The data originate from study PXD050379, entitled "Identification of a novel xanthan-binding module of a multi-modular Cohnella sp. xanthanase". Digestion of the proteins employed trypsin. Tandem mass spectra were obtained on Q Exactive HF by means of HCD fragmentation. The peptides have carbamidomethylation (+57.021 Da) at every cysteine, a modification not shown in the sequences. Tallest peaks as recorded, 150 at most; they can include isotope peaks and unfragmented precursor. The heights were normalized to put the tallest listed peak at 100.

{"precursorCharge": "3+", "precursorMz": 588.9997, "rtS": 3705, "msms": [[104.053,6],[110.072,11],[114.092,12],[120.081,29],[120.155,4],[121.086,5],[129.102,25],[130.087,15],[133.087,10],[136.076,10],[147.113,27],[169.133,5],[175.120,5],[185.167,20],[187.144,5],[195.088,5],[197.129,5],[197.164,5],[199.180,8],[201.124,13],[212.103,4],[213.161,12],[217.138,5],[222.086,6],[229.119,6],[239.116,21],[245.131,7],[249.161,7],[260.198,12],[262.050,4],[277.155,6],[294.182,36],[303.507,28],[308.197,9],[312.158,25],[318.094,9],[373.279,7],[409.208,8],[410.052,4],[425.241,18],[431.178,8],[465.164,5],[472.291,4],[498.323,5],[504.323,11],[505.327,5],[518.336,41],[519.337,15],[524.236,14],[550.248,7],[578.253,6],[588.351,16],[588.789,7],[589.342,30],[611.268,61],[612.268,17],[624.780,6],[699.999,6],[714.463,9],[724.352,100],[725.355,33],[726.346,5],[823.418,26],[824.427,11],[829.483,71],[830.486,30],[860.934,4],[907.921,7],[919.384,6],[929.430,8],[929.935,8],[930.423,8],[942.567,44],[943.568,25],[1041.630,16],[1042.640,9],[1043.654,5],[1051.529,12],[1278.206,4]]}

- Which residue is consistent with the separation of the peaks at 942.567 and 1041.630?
  A gap of 99.063 fits valine (V), residue mass 99.068.

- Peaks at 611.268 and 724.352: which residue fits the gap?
  Gap of 113.084 observed, consistent with residue mass 113.084 for leucine or isoleucine (L/I).

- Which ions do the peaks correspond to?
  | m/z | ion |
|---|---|
| 120.081 | F immonium |
| 121.086 | F immonium M+1 |
| 129.102 | y1-H2O |
| 130.087 | y1-NH3 |
| 136.076 | Y immonium |
| 147.113 | y1 |
| 169.133 | int. PV-CO |
| 185.167 | int. LV-CO |
| 197.129 | int. PV |
| 201.124 | int. IS |
| 213.161 | int. LV |
| 229.119 | int. DL |
| 277.155 | y2-NH3 |
| 294.182 | y2 |
| 308.197 | b5^2 |
| 312.158 | int. PVD |
| 318.094 | int. SDD |
| 409.208 | y3 |
| 425.241 | int. LPVD |
| 431.178 | int. ISDD |
| 465.164 | int. SDDF |
| 518.336 | b4 |
| 519.337 | b4 M+1 |
| 524.236 | y4 |
| 611.268 | y5 |
| 612.268 | y5 M+1 |
| 724.352 | y6 |
| 725.355 | y6 M+1 |
| 823.418 | y7 |
| 824.427 | y7 M+1 |
| 829.483 | b7 |
| 830.486 | b7 M+1 |
| 942.567 | b8 |
| 943.568 | b8 M+1 |
| 1041.630 | b9 |
| 1042.640 | b9 M+1 |
| 1051.529 | y9 |

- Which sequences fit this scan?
  KLYLPVDLVISDDFK
Estimated probability: 99%

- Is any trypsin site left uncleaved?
  Cleavage did not occur after K1; the total is 1.

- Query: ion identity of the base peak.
  The peak at m/z 724.352 is the ion y6, which here means the last 6 residues (ISDDFK), charge 1+.